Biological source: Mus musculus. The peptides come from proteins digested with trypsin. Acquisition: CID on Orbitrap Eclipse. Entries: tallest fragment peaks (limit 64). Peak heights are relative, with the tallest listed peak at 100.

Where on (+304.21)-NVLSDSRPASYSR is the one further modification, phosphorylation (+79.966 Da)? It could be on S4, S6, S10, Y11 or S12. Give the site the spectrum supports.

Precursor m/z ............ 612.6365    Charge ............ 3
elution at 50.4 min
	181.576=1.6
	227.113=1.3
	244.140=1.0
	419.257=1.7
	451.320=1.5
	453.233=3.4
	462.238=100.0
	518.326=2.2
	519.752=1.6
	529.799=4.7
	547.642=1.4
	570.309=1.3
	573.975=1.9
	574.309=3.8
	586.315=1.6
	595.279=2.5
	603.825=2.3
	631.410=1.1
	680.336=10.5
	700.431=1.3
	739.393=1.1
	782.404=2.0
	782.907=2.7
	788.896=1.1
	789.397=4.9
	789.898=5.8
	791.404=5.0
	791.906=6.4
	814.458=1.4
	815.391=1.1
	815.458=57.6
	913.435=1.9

(+304.21)-NVLS(+79.97)DSRPASYSR, modified at S4. Agreement with y8²⁺ at 462.238, y9²⁺ at 519.752 and b5 at 913.435 is found for S4 but not for S6. The ions y8²⁺ at 462.238, y6 at 680.336 and b5 at 913.435 fit S4 and not S10. The modification must be on S4, not on Y11, to fit y8²⁺ at 462.238, y6 at 680.336 and b5 at 913.435.

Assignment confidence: almost certain, 99%
Labelled peaks:
- y8²⁺, 462.238
- b5-H3PO4, 815.458
- y6, 680.336
- b7-H3PO4²⁺, 529.799
- y8-H2O²⁺, 453.233
- b12-H3PO4²⁺ M+1, 782.907
- b2, 518.326
- b12-H3PO4²⁺, 782.404
- b5, 913.435
- b1, 419.257
- y9²⁺, 519.752
- b4-H3PO4, 700.431
- b3, 631.410
- y2-H2O, 244.140